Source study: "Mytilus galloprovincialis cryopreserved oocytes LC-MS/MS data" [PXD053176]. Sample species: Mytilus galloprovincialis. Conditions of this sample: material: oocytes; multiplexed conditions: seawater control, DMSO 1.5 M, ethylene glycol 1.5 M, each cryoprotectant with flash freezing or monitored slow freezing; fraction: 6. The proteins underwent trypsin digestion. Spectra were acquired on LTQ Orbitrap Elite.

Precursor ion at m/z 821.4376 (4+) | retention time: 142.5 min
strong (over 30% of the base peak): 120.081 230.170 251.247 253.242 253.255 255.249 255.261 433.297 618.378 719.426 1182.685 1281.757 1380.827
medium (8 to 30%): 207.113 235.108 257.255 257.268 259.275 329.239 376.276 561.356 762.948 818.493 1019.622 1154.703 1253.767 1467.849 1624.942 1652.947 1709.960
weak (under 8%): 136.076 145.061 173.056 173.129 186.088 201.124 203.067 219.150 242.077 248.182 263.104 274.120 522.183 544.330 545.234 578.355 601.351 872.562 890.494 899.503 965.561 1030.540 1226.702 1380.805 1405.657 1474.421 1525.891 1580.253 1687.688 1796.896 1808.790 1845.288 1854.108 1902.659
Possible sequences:
* [TMT6plex]-VGK[TMT6plex]EFYVVSGQGSFDGDSFVTGQGK[TMT6plex] [0.99]
PTMs: a TMT 6/10/11-plex tag on the N-terminus, a TMT 6/10/11-plex tag on K3 and a TMT 6/10/11-plex tag on K25; Elemental formula: C140[13C]12H231N32[15N]3O45; Theoretical neutral mass: 3281.7177 Da; Precursor mass error: +1.1 ppm; Protein match: Vitellogenin domain-containing protein (MGAL_10B068583, A0A8B6DJL7); Protein positions: 1382-1406; Order not shown by the fragments: G2-E4, S13-S18
Annotated peaks: {"376.28": "y1+ +K[TMT6plex]", "433.30": "y2+ +G", "561.36": "y3+ +Q", "618.38": "y4+ +G", "719.43": "y5+ +T", "818.49": "y6+ +V", "965.56": "y7+ +F", "329.24": "b1+ +[TMT6plex]-V", "872.56": "b4+ +GK[TMT6plex]E", "1019.62": "b5+ +F", "1182.69": "b6+ +Y", "1281.76": "b7+ +V", "1380.83": "b8+ +V", "1467.85": "b9+ +S", "762.95": "b10++ +G", "1652.95": "b11+ +Q", "1709.96": "b12+ +G", "544.33": "y3-NH3+", "601.35": "y4-NH3+", "890.49": "b13-NH3++", "1154.70": "a6+", "1253.77": "a7+", "1624.94": "a11+", "145.06": "internal SG", "173.06": "internal DG", "173.13": "internal VT-CO", "186.09": "internal GQ", "201.12": "internal VT", "203.07": "internal DS", "207.11": "internal SF-CO", "235.11": "internal SF", "263.10": "internal FD", "120.08": "immonium F", "136.08": "immonium Y", "230.17": "cleaved tag"}